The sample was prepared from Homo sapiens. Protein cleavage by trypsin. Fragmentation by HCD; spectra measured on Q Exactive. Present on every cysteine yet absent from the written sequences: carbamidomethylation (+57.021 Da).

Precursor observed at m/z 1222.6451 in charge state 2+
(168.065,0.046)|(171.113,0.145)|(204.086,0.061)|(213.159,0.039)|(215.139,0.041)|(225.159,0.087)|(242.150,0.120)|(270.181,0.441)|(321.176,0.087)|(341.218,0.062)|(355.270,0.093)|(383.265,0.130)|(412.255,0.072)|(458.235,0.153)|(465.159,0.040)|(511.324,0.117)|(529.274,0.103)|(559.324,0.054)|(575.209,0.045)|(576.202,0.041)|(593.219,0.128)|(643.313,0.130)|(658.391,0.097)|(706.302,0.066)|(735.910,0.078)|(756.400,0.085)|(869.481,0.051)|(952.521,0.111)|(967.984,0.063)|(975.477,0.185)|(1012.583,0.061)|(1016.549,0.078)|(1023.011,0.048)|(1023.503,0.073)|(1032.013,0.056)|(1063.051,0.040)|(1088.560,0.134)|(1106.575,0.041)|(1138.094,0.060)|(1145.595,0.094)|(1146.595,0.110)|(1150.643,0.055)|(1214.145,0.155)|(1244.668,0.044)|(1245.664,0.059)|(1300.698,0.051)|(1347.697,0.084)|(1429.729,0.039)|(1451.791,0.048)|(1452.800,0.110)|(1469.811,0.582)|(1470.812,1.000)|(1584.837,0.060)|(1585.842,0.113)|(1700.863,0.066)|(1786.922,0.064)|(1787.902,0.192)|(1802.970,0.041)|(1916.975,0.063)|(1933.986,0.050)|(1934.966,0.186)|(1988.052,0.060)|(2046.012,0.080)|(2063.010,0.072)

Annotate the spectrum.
{"321.176": "y3 +SSK", "458.235": "y4 +H", "529.274": "y5 +A", "643.313": "y6 +N", "756.400": "y7 +L", "869.481": "y8 +L", "1016.549": "y9 +F", "1145.595": "y10 +E", "1244.668": "y11 +V", "1469.811": "y13 +PK", "1584.837": "y14 +D", "171.113": "b2 +VA", "270.181": "b3 +V", "383.265": "b4 +I", "511.324": "b5 +Q", "658.391": "b6 +F", "975.477": "b9 +SDD", "1451.791": "y13-18", "1023.011": "y18-17^2", "355.270": "a4", "213.159": "internal-VI", "242.150": "internal-IQ", "341.218": "internal-VIQ", "412.255": "internal-AVIQ", "465.159": "internal-FSDD", "1023.503": "y18-17^2 isotope", "1146.595": "y10 isotope", "1245.664": "y11 isotope", "1470.812": "y13 isotope", "1585.842": "y14 isotope"}

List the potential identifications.
VAVIQFSDDPKVEFLLNAHSSK - 99%

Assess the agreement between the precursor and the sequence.
m/z calculated: 1222.6446. Resulting error: +0.4 ppm.

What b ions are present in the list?
b2, b3, b4, b5, b6 and b9.

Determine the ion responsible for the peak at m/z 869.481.
The ion observed at m/z 869.481 is y8. It represents the last 8 residues (LLNAHSSK), charge 1+.